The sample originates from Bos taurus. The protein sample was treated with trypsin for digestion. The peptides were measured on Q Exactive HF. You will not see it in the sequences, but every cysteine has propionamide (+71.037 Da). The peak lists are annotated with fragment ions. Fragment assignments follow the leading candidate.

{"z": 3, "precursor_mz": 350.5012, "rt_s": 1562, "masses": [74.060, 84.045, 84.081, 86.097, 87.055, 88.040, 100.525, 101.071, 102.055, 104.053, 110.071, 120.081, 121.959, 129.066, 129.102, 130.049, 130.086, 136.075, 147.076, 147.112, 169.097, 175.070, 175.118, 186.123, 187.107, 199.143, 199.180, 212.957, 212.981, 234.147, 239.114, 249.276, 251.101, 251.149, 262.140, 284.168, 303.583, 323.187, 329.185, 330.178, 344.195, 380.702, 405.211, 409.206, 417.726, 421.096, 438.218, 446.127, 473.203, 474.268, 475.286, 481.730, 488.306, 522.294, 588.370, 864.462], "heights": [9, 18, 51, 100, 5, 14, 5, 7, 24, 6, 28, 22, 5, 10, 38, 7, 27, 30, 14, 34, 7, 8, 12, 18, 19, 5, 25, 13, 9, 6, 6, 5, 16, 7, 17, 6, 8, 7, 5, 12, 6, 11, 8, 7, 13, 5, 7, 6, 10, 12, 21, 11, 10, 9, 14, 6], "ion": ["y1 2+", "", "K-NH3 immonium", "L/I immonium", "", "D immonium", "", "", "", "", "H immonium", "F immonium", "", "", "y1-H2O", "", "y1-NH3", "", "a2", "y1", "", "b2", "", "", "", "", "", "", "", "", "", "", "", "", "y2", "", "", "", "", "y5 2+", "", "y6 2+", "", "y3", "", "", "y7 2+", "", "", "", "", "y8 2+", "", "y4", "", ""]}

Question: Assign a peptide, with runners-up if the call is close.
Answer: SSDTHLFDK (confidence 99%)